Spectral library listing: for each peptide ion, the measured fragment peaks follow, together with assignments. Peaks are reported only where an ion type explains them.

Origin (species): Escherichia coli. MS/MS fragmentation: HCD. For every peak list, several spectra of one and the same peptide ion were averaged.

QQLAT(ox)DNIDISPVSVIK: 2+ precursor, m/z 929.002
919.9973   100 parent-18(2+); 957.5617   93 y9; 729.4531   82 y7; 257.1245   71 b2; 642.4185   67 y6; 353.1817   62 b3-17
240.0978   58 b2-17; 842.5352   36 y8; 1487.7946   33 y14; 446.2969   33 y4; 239.1141   33 b2-18; 370.2085   32 b3
147.1129   31 y1; 260.1970   29 y2; 883.4141   28 b8-17; 1184.6877   28 y11; 201.1237   28 IS internal; 1299.7174   27 y12
129.1022   26 y1-18; 1600.8781   24 y15; 1070.6456   23 y10; 352.1978   22 b3-18; 101.0713   19 a1; 655.3059   18 b6-18
130.0864   16 y1-17; 383.2287   13 PVSV internal; 1197.5684   12 b11-18; 359.2647   12 y3; 997.4603   12 b9-18; 1110.5425   11 b10-18
418.1559   10 AT(ox)DN internal; 882.4271   9 b8-18; 197.1284   9 PV internal; 242.1500   7 QL internal
Confidence in the match: near certain, 99%

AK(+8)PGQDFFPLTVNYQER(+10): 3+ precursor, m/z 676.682
120.0806   100 imm F; 185.1269   56 y1; 919.4480   47 y7; 398.1656   45 PGQD internal; 136.0753   43 imm Y; 719.3320   41 y5
102.0549   40 imm E; 283.1387   28 PGQ internal; 818.4016   27 y6; 101.0710   23 imm Q; 605.2890   19 y4; 1129.5833   15 y9
545.2339   14 PGQDF internal; 208.1529   11 b2; 702.3058   9 y5-17; 314.1691   9 y2; 1032.5306   9 y8; 899.4490   8 b8
442.2278   8 y3
Confidence in the match: near certain, 99%

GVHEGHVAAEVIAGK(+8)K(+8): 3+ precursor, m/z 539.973
137.1168   100 y1-18; 110.0717   79 imm H; 129.1026   49 a2; 617.2802   31 b6; 155.1273   26 y1; 419.2954   25 y4
309.1437   24 b6(2+); 589.2856   20 a6; 532.3798   18 y5; 348.2587   15 y3; 272.1247   14 AAE internal; 902.5677   14 y9
461.1901   14 HEGH internal; 102.0554   13 imm E; 394.1962   12 b8(2+); 294.1562   11 b3; 831.5265   11 y8; 300.1554   10 AEV internal
358.6778   9 b7(2+); 276.1460   9 b3-18; 291.2362   8 y2; 265.1756   8 AGK(+8) internal; 631.4474   8 y6; 494.2366   7 b10(2+)
429.7149   6 b9(2+); 480.2189   5 b5; 760.4902   5 y7
Confidence in the match: near certain, 99%

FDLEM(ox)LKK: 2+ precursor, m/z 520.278
120.0810   100 imm F; 263.1025   32 b2; 777.4516   27 y6; 235.1079   26 a2; 129.1023   21 y1-18; 892.4808   21 y7
147.1130   19 y1; 664.3694   17 y5; 713.4542   16 y6-64; 828.4824   13 y7-64; 130.0863   12 y1-17; 488.2776   11 parent-64(2+)
389.2303   11 y6(2+); 535.3273   8 y4; 275.2075   7 y2; 446.7424   6 y7(2+); 471.3277   6 y4-64; 104.0527   4 imm M
646.3623   4 y5-18; 511.2756   4 parent-18(2+); 215.1400   3 LE-28 internal; 242.1865   3 LK internal; 388.2922   3 y3; 243.1340   3 LE internal
511.7704   3 parent-18(2+) 13C
Confidence in the match: near certain, 99%